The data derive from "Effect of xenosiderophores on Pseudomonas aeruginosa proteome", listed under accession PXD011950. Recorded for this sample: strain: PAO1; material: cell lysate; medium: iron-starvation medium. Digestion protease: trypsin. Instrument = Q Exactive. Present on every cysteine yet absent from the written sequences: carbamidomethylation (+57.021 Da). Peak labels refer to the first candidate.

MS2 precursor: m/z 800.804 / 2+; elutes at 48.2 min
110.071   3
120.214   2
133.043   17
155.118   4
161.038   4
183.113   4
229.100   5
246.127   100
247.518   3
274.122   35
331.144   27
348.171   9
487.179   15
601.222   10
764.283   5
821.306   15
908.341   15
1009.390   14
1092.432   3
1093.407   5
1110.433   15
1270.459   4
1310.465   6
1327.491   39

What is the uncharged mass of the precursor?
Subtract 1.00728 from the m/z and multiply the result by 2: 1599.593 Da.

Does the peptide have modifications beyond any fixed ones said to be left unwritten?
Modifications to report: none.

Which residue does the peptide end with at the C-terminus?
S (serine).

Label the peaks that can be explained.
487.18 -> y4 | 601.22 -> y5 | 764.28 -> y6 | 821.31 -> y7 | 908.34 -> y8 | 1009.39 -> y9 | 1110.43 -> y10 | 1270.46 -> y11 | 1327.49 -> y12 | 274.12 -> b2 | 331.14 -> b3 | 1092.43 -> y10-H2O | 1093.41 -> y10-NH3 | 1310.47 -> y12-NH3 | 133.04 -> a1 | 246.13 -> a2 | 110.07 -> immonium H

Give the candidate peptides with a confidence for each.
CLGCTTSGYNHDES, very strong

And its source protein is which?
Multidrug transporter (PA0359, Q9I6D5), residues 101 to 114.

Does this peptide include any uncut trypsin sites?
No.

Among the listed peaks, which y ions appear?
y4, y5, y6, y7, y8, y9, y10, y11 and y12.

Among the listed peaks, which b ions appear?
b2 and b3.